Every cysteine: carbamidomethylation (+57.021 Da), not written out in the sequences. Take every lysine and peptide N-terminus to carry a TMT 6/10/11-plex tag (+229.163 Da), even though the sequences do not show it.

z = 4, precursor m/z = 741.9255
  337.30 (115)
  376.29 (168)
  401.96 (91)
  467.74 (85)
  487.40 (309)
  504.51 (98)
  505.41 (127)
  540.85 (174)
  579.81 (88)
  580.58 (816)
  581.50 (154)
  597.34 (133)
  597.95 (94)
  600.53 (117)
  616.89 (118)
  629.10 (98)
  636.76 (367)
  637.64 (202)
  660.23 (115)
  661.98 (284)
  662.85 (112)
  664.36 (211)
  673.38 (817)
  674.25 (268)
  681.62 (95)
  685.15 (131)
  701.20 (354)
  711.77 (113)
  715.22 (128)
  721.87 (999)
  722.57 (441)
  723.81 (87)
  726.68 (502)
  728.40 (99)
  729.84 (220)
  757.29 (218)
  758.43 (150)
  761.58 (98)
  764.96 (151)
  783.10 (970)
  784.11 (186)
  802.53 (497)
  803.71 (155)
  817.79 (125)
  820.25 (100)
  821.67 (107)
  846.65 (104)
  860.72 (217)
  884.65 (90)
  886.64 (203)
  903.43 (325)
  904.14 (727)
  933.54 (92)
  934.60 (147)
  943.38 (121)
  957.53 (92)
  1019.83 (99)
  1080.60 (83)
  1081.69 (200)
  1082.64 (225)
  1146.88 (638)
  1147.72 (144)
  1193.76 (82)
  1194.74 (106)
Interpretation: FVETNLFLEEIQIKEPAEK [very strong]
Modified residues: only the fixed ones
Mass error: -3.3 ppm
Explained intensity: 45%
Bonds covered: 12 of 18
Protein's organism: Homo sapiens
Fragment annotation:
y4^2+: 337.30
y1: 376.29
y2: 505.41
y6^2+: 580.58
b9^2+: 661.98
y4: 673.38
y4 13C: 674.25
y8^2+: 701.20
b10^2+: 726.68
b11^2+: 783.10
y5: 802.53
y5 13C: 803.71
b5: 820.25
y11^2+: 886.64
b13^2+: 903.43
b6: 933.54
y12^2+: 943.38
b7: 1080.60
b15^2+: 1146.88
b8: 1193.76

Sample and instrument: The sample under study is from Homo sapiens. Proteins were digested with trypsin. Acquired on Orbitrap Fusion Lumos with CID. Fragment tolerance: 0.5 m/z.